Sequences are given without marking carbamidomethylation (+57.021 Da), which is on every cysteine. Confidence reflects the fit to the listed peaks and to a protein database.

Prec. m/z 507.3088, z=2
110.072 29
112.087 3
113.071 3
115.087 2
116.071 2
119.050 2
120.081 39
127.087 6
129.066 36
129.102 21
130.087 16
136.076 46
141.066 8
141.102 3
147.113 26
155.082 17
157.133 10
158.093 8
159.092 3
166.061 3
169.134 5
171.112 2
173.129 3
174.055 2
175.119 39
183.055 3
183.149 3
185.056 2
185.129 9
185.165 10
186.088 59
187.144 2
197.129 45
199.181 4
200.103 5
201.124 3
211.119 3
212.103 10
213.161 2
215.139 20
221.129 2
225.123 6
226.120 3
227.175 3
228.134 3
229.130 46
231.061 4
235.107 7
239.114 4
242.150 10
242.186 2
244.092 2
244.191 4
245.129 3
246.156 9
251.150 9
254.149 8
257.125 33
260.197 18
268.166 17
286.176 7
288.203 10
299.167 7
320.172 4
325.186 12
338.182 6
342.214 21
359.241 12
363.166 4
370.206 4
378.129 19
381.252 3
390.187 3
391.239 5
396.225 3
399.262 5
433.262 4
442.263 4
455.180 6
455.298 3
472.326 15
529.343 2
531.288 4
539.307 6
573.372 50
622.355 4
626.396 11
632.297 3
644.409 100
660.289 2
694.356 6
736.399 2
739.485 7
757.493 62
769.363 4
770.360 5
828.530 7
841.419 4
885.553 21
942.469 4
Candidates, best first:
#1 GAGALATLLAR | 0.99
Mods: none
Calculated mass: 1012.6029 Da
Explained intensity: 59%
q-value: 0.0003
Order taken from the database: G1-A2
Assignments:
175.12: y1
246.16: y2
359.24: y3
472.33: y4
573.37: y5
644.41: y6
757.49: y7
828.53: y8
885.55: y9
129.07: b2
186.09: b3
257.13: b4
370.21: b5
229.13: y2-NH3
342.21: y3-NH3
455.30: y4-NH3
626.40: y6-H2O
739.49: y7-H2O
239.11: b4-H2O
158.09: a3
157.13: AL-CO internal
185.13: AL internal
187.14: TL-CO internal
197.13: TL-H2O internal
199.18: LL-CO internal
200.10: AGA internal
215.14: TL internal
227.18: LL internal
242.15: GAL internal
268.17: LAT-H2O internal
286.18: LAT internal
399.26: LATL internal
112.09: R-NH3 immonium

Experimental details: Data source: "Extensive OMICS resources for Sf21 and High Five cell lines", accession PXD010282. Species in the dataset: Spodoptera frugiperda and Trichoplusia ni. Recorded for this sample: strain: Sf21; material: cells; extract: tryptic peptides, high pH reversed-phase prefractionated; method: MaxQuant Andromeda peak list, HCD FTMS. Enzyme: trypsin. Note that fragments of known charge are reported as if singly charged.